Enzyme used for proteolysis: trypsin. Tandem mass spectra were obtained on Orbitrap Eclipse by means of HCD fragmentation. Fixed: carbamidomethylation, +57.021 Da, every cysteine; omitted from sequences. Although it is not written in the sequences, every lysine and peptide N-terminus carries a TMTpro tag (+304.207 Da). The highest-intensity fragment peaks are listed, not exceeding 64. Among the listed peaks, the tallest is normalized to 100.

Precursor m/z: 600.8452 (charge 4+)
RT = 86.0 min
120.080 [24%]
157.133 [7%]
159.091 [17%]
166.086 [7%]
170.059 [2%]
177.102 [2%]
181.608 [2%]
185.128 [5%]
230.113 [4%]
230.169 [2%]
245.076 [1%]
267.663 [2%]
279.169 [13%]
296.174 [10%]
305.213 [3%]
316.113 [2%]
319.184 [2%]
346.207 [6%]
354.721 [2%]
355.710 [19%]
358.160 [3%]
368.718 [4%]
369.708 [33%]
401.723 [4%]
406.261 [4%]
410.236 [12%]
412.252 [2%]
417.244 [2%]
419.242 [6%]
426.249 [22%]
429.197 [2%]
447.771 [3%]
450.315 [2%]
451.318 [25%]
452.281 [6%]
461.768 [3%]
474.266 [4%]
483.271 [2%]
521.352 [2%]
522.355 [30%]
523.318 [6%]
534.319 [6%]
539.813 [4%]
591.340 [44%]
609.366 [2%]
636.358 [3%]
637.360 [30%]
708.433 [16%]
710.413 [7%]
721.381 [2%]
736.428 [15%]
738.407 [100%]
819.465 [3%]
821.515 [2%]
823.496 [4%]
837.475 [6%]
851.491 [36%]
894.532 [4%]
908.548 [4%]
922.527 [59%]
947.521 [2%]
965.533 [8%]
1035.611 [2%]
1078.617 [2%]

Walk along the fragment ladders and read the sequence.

The neutral mass is 2399.352 Da for the 4+ precursor at m/z 600.8452.

y-ion series, C-terminus onward, starting at 19.018 (water plus a proton):
y1 451.318: +432.300 = K(+304.21)
y2 522.355: +71.037 = A
y3 708.433: +186.078 = W
y4 821.515: +113.082 = L/I
y5 908.548: +87.033 = S
End of the y ladder to MH+: 1491.81 = residues not identified by this step

Start at 1.007 (a proton) and follow the b series from the N-terminus:
b1 452.281: +451.274 = F with the terminal +304.21
b2 523.318: +71.037 = A
b3 637.360: +114.042 = N
b4 736.428: +99.068 = V
b5 837.475: +101.047 = T
b6 965.533: +128.058 = Q
b7 1078.617: +113.084 = L/I

From b 1078.617, y 908.548 and the neutral mass: 414.20 = residues not identified by this step

These steps get as far as FANVTQL[gap 414.20]SLWAK, leaving the gaps open. Each L may be isoleucine.

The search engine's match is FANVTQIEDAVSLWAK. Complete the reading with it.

Gap 414.20 -> EDAV (414.175)
Peptide mass: 2399.335 Da (calculated).

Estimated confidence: fairly confident
Labelled peaks:
mz,ion
637.360,b3
522.355,y2
451.318,y1
120.080,imm F
159.091,imm W
708.433,y3
736.428,b4
965.533,b6
452.281,b1
346.207,y3-NH3++
523.318,b2
837.475,b5
908.548,y5
358.160,IED internal
819.465,b5-H2O
305.213,cleaved tag
316.113,EDA internal
609.366,a3
947.521,b6-H2O
354.721,y3++
1078.617,b7
429.197,IEDA internal
821.515,y4